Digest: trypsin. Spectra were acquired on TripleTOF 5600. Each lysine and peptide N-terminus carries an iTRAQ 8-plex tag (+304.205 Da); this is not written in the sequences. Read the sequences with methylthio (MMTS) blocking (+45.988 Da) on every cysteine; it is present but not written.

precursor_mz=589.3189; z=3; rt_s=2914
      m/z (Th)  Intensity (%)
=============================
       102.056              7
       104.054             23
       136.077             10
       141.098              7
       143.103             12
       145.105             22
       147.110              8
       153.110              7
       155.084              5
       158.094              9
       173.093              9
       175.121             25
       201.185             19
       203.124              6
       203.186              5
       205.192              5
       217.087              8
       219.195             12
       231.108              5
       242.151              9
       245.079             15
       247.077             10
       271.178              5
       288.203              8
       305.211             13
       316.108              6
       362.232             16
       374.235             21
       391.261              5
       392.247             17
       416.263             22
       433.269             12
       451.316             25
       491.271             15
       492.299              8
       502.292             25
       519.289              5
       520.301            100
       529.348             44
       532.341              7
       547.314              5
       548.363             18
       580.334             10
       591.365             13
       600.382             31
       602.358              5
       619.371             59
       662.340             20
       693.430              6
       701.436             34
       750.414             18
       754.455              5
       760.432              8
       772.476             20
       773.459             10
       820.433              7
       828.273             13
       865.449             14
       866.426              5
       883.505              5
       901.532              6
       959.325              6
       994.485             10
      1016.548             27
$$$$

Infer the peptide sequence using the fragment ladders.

The precursor at m/z 589.3189, charge 3+, has a neutral mass of 1764.935 Da.

Stepping through the y ions from the C-terminus, beginning from water plus a proton (19.018):
y1 175.121: +156.103 = R
y2 288.203: +113.082 = L/I
y3 416.263: +128.060 = Q
y4 529.348: +113.085 = L/I
y5 600.382: +71.034 = A
y6 701.436: +101.054 = T
y7 772.476: +71.040 = A
y9 1016.548: +244.072 = a gap, perhaps D + E, or M(+15.99) + P
Mass difference, last y ion to MH+: 749.39 = a gap, not read here

b series from the N-terminal end, starting value H+ (1.007):
b1 392.247: +391.240 = S with the terminal +304.21
b2 520.301: +128.054 = Q
b3 619.371: +99.070 = V
b4 750.414: +131.043 = M
b5 865.449: +115.035 = D
b6 994.485: +129.036 = E

The match is the peptide SQVMDEATALQLR. Its calculated mass is 1764.935 Da. Note that the steps do not separate L from I.

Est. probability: 99%
Annotation: 102.06 (Imm-E) | 104.05 (Imm-M) | 155.08 (int AT-H2O) | 158.09 (y1-NH3) | 173.09 (int AT) | 175.12 (y1) | 242.15 (int LQ) | 245.08 (int DE) | 247.08 (int MD) | 271.18 (y2-NH3) | 288.20 (y2) | 392.25 (b1) | 416.26 (y3) | 492.30 (a2) | 502.29 (b2-H2O) | 520.30 (b2) | 529.35 (y4) | 591.37 (a3) | 600.38 (y5) | 619.37 (b3) | 701.44 (y6) | 750.41 (b4) | 754.46 (y7-H2O) | 772.48 (y7) | 865.45 (b5) | 883.51 (y8-H2O) | 994.49 (b6) | 1016.55 (y9)